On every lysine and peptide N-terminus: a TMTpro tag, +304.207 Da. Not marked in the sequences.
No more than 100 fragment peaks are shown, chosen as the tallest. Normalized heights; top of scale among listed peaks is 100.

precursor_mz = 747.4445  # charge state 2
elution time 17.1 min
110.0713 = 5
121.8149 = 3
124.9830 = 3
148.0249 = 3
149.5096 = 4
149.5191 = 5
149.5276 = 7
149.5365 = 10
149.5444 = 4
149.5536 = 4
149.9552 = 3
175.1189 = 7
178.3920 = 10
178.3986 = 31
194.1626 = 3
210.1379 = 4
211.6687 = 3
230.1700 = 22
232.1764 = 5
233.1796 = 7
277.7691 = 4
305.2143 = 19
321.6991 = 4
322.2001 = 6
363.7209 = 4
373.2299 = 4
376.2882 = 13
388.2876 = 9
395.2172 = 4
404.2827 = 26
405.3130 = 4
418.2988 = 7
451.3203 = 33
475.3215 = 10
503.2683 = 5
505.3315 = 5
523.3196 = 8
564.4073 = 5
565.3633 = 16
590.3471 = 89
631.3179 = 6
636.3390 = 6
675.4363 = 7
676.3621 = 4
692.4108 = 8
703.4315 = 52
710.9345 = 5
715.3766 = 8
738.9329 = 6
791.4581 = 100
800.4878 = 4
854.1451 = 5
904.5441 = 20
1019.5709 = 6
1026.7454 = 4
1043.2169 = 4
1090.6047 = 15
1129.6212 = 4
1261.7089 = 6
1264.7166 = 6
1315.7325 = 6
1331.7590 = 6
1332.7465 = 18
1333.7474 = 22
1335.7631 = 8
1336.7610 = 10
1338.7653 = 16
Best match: VADIPENK
Certainty: firm, 99%
Mods: only the fixed ones
Chemical formula: C54[13C]14H114N12[15N]4O20
Intensity explained: 54%
Taxon: Saccharomyces cerevisiae
Neutral mass: 1492.874 Da
Order taken from the database: none
Identified fragments: 451.3203 y1, 565.3633 y2, 791.4581 y4, 904.5441 y5, 1019.5709 y6, 1090.6047 y7, 404.2827 b1, 475.3215 b2, 590.3471 b3, 703.4315 b4, 800.4878 b5, 376.2882 a1, 675.4363 a4, 738.9329 precursor-NH3 2+, 305.2143 cleaved tag

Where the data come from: Material from Saccharomyces cerevisiae was analysed. The sample: strain: W303; material: cells; genotype: wild type; medium: YEPD (yeast extract, peptone, glucose); method: TMT isobaric labelling. Digested with trypsin. MS/MS fragmentation: HCD.